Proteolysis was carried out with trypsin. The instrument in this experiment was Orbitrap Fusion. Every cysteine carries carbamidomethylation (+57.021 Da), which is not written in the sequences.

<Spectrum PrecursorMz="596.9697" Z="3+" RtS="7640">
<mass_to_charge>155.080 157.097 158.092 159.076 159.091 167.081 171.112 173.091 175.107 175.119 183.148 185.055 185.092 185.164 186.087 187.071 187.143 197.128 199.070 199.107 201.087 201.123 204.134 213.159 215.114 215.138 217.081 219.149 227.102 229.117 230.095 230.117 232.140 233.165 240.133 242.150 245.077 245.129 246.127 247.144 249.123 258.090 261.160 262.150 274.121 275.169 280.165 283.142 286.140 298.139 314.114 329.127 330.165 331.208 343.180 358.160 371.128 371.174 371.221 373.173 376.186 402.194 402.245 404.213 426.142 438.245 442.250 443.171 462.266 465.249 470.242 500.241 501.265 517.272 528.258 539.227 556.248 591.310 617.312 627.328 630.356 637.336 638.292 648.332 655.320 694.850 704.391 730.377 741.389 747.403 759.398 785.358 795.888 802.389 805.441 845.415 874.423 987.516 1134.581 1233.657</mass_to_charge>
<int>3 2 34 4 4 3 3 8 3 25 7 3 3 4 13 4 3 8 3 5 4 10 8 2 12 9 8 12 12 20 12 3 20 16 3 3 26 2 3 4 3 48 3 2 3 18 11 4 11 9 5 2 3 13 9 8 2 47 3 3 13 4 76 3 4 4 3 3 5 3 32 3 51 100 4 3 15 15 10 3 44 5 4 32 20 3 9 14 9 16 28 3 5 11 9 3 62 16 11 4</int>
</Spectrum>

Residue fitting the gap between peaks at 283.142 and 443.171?
The peaks are 160.029 apart, matching cysteine (C) with carbamidomethylation with residue mass 160.031.

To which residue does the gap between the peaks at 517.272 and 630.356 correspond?
A residue mass of 113.084, that of leucine or isoleucine (L/I), matches the observed gap of 113.084.

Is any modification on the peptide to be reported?
No modifications to list.

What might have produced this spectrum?
NAPCIVFIDEIDAVGR
Estimated probability: 99%
Alternative assignments: -

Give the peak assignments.
517.272: y5
402.245: y4
874.423: y8
258.090: int PC
371.174: int PCI
630.356: y6
158.092: a2
470.242: int PCIV
759.398: y7
245.077: int DE
175.119: y1
655.320: b6
232.140: y2
229.117: int ID
987.516: y9
233.165: int FI-CO
556.248: b5
331.208: y3
186.087: b2
376.186: int FID
230.095: int PC-CO
219.149: int VF-CO
215.114: y2-NH3
1134.581: y10
286.140: int DAV
802.389: b7
201.123: int ID-CO
617.312: int PCIVF
741.389: y7-H2O
217.081: int DE-CO
358.160: int IDE
638.292: b6-NH3
283.142: b3
1233.657: y11
159.076: int DA-CO
187.071: int DA
426.142: b4-NH3
185.164: int IV-CO
247.144: int VF
528.258: a5
443.171: b4
785.358: b7-NH3
627.328: a6
500.241: y5-NH3
171.112: int AV
246.127: int CI-CO
539.227: b5-NH3
274.121: int CI
261.160: int FI
213.159: int IV
329.127: int APC
157.097: int VG
Further peaks fit a co-eluting peptide: TTTFYSVAGLVFPEAGK (3+, m/z 596.65): y2 204.134, y3 275.169, y4 404.213, y5 501.265, y6 648.332, y7 747.403